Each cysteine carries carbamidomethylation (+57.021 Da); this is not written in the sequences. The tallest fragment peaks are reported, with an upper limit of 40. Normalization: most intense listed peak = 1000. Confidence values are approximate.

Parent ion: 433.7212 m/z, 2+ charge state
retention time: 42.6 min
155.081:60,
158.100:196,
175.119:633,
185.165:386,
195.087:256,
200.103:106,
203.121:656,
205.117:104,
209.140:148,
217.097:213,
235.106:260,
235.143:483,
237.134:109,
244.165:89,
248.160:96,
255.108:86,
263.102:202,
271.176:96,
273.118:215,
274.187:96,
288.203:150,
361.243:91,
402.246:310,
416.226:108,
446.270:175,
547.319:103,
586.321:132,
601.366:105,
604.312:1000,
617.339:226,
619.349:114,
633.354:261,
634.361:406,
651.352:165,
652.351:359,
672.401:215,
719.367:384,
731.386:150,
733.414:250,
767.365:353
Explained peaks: 175.119 = y1, 719.367 = y7, 235.106 = a2, 263.102 = b2, 446.270 = y4, 547.319 = y5, 274.187 = y2
Possible sequences:
  FDGTTAVR, probability 99%
Formula: C37H59N11O13; Calculated monoisotopic mass: 865.4294 Da; Error: -1.8 ppm; Explained intensity: 19%; Backbone bonds with an ion: 6 of 7; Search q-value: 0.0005; From protein: DNA helicase RecQ (recQ, Q5LWQ8); Protein positions: 401-408; Species: Ruegeria pomeroyi; Measured neutral mass: 865.428 Da; Stretches of unproven order: T5-A6

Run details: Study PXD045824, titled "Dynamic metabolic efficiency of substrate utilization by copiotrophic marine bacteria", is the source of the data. Species listed for the study: Alteromonas macleodii and Ruegeria pomeroyi DSS-3. The sample: strain: DSS-3; material: cells; medium: acetate. Proteins were digested with trypsin. These spectra were measured on Orbitrap Fusion.